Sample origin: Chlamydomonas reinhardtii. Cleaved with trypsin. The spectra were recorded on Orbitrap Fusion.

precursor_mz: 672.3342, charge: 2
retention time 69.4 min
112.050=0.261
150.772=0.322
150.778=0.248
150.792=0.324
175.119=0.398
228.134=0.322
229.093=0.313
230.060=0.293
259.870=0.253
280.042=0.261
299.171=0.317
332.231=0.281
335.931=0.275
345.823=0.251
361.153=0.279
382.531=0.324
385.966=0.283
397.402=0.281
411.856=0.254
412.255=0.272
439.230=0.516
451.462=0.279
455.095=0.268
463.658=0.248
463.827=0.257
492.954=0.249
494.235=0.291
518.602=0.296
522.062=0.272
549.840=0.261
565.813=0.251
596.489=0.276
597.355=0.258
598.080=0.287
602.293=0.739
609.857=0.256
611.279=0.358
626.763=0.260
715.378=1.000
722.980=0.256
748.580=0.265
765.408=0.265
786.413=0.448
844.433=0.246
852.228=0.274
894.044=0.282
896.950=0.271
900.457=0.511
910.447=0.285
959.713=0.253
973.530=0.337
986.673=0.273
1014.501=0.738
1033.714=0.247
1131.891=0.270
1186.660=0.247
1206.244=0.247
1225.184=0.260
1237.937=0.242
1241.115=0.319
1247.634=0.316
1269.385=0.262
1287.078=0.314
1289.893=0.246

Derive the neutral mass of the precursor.
Computed: 1342.654 Da. Method: (m/z − 1.00728) × 2.

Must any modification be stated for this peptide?
No, none.

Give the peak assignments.
y1 (175.119) | internal NAL (299.171) | y3 (439.230) | y4 (602.293) | b6-H2O (611.279) | y5 (715.378) | y6 (786.413) | y7 (900.457) | y8 (1014.501)

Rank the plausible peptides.
ESINNALYTYR (99%)

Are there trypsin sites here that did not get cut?
No missed sites.

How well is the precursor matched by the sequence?
The m/z should be 672.3331 in theory, so the error is +1.6 ppm.